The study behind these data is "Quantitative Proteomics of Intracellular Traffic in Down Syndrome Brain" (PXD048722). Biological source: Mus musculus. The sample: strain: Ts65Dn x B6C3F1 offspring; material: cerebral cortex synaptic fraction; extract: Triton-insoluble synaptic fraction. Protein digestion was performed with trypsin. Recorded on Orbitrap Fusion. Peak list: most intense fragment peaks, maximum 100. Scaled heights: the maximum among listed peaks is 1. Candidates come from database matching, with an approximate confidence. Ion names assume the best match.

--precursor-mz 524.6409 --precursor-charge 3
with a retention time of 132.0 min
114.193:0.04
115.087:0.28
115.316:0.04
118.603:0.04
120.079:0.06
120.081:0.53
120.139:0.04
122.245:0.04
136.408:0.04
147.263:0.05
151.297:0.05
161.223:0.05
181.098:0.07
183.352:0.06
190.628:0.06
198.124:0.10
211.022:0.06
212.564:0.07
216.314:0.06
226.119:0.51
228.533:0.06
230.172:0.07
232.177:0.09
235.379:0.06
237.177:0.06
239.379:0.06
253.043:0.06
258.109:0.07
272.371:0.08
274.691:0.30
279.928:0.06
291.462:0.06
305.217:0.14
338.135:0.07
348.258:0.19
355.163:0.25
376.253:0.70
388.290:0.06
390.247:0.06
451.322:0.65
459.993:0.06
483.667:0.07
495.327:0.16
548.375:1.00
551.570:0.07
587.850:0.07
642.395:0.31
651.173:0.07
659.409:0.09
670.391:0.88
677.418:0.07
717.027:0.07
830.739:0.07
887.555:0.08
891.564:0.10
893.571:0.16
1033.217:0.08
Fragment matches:
451.322 → y1
548.375 → y2
274.691 → y2++
677.418 → y3
376.253 → b1
670.391 → b3
659.409 → y3-H2O
348.258 → a1
495.327 → a2
642.395 → a3
198.124 → internal PQ-CO
226.119 → internal PQ
258.109 → internal QE
355.163 → internal PQE
120.081 → Imm-F
305.217 → intact tag
Matches:
* (tmtpro)-AFFPQEPK(tmtpro) (confidence 90%)
Formula: C63[13C]14H116N12[15N]4O18
Monoisotopic mass: 1570.9005 Da
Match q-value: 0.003
Taxon: Mus musculus
Order taken from the database: P4-Q5